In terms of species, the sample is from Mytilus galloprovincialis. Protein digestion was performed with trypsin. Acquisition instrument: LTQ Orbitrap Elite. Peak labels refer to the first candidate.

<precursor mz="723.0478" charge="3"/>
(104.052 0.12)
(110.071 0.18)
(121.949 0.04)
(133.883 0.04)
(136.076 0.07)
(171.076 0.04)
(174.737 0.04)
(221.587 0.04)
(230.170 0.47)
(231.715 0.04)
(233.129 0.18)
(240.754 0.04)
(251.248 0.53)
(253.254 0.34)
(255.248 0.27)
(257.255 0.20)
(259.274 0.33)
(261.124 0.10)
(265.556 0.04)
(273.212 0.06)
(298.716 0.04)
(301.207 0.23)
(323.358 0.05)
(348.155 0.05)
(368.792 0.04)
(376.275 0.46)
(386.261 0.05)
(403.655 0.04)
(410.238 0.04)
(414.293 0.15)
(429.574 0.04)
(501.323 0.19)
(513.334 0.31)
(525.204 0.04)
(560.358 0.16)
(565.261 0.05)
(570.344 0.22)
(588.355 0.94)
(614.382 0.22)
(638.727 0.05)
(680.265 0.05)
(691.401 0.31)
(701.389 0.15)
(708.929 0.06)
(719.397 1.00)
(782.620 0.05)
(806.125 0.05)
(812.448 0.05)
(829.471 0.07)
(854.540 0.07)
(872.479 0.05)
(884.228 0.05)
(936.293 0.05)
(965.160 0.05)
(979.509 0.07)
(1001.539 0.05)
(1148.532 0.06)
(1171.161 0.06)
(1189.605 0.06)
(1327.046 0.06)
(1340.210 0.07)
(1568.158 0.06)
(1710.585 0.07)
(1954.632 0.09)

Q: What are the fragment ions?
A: imm. M (104.052), imm. H (110.071), imm. Y (136.076), intact tag (230.170), int(PY-CO) (233.129), int(PY) (261.124), a1 (273.212), b1 (301.207), int(PYS) (348.155), y1 (376.275), b2 (414.293), b3 (501.323), y2 (513.334), a4 (560.358), b4-H2O (570.344), b4 (588.355), y3 (614.382), a5 (691.401), b5-H2O (701.389), b5 (719.397), y5-NH3 (812.448), y5 (829.471), b7 (979.509)

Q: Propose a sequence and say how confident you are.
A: {"[TMT6plex]-AISSMPYSTGNTNTHK[TMT6plex]": 0.99}

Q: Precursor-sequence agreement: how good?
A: The m/z should be 723.0454 in theory, so the error is +3.3 ppm.

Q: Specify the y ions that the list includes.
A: y1, y2, y3 and y5.

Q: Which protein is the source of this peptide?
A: VWFA domain-containing protein (MGAL_10B019110, A0A8B6EJR9), residues 508 to 523.